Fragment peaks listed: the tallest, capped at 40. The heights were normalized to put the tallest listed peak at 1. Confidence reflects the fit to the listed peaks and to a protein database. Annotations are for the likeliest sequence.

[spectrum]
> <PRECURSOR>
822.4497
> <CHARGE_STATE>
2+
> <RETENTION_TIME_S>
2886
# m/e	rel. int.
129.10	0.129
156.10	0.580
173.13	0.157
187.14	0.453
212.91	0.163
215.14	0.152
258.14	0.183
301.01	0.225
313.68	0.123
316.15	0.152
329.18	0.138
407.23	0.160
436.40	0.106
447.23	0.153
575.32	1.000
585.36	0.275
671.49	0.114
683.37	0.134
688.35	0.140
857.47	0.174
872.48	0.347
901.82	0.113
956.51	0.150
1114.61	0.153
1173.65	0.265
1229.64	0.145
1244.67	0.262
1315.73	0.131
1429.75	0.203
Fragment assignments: 575.32 is y5; 872.48 is y8; 1173.65 is y10; 1244.67 is y11; 1315.73 is y12; 258.14 is b3; 329.18 is b4; 956.51 is b10; 129.10 is y1-H2O
Best candidate: SAVAAATK[Lactyl]SPLPPFSK 40%

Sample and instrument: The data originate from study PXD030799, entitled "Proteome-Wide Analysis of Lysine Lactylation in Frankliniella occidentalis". Taxonomy: Frankliniella sp. BIOUG14947-G11. Experimental condition: material: whole insect; extract: anti-lactyllysine immunoaffinity enrichment. Digestion of the proteins employed trypsin. For these measurements the instrument was Q Exactive HF and fragmentation was done by HCD.